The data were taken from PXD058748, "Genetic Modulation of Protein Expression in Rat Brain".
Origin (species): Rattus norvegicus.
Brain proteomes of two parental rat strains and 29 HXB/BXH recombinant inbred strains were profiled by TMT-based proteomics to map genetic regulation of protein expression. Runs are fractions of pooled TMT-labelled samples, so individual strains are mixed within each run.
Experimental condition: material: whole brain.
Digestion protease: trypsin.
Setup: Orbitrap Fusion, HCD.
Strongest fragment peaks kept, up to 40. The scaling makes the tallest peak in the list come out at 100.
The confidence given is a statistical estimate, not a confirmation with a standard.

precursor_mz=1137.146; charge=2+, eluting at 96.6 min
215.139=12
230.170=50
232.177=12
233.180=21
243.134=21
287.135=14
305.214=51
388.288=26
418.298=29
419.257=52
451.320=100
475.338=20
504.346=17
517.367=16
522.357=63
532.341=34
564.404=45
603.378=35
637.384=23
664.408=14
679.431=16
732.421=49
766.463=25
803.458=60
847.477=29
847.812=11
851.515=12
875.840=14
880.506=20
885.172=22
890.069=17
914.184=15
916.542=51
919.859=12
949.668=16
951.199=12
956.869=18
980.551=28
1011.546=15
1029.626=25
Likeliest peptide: [TMTpro]-NLAEALLTYETLDAK[TMTpro] 99%
Elemental formula: C90[13C]14H171N19[15N]4O32 | Cleavages seen: 12 of 14 | Source protein: ATP-dependent zinc metalloprotease YME1L1 (Yme1l1, Q925S8) | Protein's organism: Rattus norvegicus | Measured neutral mass: 2272.277 Da | Stretches of unproven order: T8-Y9, T11-L12
What each peak is: 215.139 -> int(LT), 305.214 -> tag ion, 419.257 -> b1, 451.320 -> y1, 504.346 -> a2, 522.357 -> y2, 532.341 -> b2, 603.378 -> b3, 637.384 -> y3, 732.421 -> b4, 803.458 -> b5, 851.515 -> y5, 916.542 -> b6, 980.551 -> y6, 1029.626 -> b7